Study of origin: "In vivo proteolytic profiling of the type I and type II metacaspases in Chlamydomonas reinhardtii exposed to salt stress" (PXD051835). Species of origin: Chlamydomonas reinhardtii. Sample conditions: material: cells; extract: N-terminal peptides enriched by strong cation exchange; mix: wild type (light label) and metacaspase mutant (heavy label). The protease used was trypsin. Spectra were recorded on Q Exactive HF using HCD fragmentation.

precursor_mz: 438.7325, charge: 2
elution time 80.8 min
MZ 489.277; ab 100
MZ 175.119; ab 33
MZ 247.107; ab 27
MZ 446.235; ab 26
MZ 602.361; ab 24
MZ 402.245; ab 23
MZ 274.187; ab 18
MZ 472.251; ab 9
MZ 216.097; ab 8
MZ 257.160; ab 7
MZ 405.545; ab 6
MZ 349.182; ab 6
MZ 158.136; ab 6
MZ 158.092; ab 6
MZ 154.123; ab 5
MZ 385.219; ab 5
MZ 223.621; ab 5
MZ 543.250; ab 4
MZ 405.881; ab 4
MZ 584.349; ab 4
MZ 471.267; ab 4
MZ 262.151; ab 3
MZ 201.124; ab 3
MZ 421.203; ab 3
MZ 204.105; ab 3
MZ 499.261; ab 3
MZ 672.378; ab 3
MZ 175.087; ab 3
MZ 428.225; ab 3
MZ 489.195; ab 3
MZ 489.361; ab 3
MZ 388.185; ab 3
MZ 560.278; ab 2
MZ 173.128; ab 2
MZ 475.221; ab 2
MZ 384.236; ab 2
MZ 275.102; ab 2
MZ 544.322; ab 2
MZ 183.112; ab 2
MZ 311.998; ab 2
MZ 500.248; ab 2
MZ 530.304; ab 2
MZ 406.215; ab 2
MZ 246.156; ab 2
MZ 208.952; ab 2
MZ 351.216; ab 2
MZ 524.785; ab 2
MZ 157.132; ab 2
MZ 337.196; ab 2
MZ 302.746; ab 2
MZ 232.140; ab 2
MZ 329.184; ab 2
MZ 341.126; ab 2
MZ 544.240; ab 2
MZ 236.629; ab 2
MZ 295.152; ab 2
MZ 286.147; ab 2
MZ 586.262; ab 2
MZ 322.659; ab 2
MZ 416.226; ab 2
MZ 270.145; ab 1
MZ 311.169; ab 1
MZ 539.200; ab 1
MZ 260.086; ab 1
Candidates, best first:
1. [Gln->pyro-Glu]-QYLSQVR	95%
PTMs: cyclisation to pyroglutamate on the N-terminus; Error: +0.4 ppm; Matched intensity: 69%; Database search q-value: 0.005; From protein: Pre-mRNA-splicing factor SPF27 (CHLRE_17g697350v5, A0A2K3CNP4); Protein positions: 201-207; Neutral mass: 875.450 Da
What each peak is:
- y1-NH3, 158.092
- int LS-CO, 173.128
- y1, 175.119
- int LS-H2O, 183.112
- int LS, 201.124
- int SQ, 216.097
- y4-NH3^2, 236.629
- a2, 247.107
- y2-NH3, 257.160
- y2, 274.187
- b2, 275.102
- int LSQ-H2O, 311.169
- int LSQ, 329.184
- y3-H2O, 384.236
- y3-NH3, 385.219
- b3, 388.185
- y3, 402.245
- y4-H2O, 471.267
- y4-NH3, 472.251
- b4, 475.221
- y4, 489.277
- y5-H2O, 584.349
- y5, 602.361